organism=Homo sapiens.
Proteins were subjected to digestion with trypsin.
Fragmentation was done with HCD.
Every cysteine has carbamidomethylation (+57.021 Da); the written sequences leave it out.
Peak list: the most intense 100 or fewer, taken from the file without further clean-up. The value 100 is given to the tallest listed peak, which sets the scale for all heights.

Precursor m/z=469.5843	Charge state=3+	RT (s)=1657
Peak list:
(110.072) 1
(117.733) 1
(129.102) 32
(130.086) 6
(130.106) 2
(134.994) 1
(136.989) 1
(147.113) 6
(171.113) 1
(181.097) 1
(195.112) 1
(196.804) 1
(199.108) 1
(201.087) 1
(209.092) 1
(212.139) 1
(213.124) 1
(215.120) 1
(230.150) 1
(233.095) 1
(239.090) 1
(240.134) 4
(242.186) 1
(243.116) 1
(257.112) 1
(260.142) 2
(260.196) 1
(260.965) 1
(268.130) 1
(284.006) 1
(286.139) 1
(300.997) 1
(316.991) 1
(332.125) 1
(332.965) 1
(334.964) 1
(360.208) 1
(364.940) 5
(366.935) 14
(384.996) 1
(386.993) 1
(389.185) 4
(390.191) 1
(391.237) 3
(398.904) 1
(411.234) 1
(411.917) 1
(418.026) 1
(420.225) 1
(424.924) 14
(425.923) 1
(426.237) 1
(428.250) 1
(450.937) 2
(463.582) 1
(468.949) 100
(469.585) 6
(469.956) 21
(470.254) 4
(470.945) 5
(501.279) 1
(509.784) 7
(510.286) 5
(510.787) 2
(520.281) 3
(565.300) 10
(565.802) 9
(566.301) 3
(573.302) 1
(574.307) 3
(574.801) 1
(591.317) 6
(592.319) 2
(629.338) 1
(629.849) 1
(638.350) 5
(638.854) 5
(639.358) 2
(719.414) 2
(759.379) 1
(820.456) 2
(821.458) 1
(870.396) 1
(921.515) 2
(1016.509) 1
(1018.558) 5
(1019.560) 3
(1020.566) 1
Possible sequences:
1. MKEPTTKAEMLK (prob. 99%)
PTMs: none
Mass error: +0.1 ppm
Cleavages seen: 11 of 11
Interpreted peaks: [(129.10, "y1-H2O"), (130.09, "y1-NH3"), (130.11, "y1-H2O M+1"), (147.11, "y1"), (171.11, "internal PT-CO"), (181.10, "internal PT-H2O"), (199.11, "internal PT"), (201.09, "internal AE"), (212.14, "internal TK-H2O"), (230.15, "internal TK"), (242.19, "y2-H2O"), (243.12, "b2-NH3"), (260.14, "b2"), (260.20, "y2"), (332.13, "internal AEM"), (360.21, "y6^2"), (389.19, "b3"), (390.19, "b3 M+1"), (391.24, "y3"), (428.25, "internal PTTK"), (463.58, "parent-H2O^3"), (469.59, "parent^3"), (509.78, "y9^2"), (510.29, "y9^2 M+1"), (510.79, "y9^2 M+2"), (520.28, "y4"), (565.30, "y10-H2O^2"), (565.80, "y10-H2O^2 M+1"), (566.30, "y10-H2O^2 M+2"), (573.30, "y5-H2O"), (574.31, "y10^2"), (591.32, "y5"), (592.32, "y5 M+1"), (629.34, "y11-H2O^2"), (638.35, "y11^2"), (638.85, "y11^2 M+1"), (639.36, "y11^2 M+2"), (719.41, "y6"), (820.46, "y7"), (821.46, "y7 M+1"), (921.52, "y8"), (1016.51, "b9"), (1018.56, "y9"), (1019.56, "y9 M+1"), (1020.57, "y9 M+2")]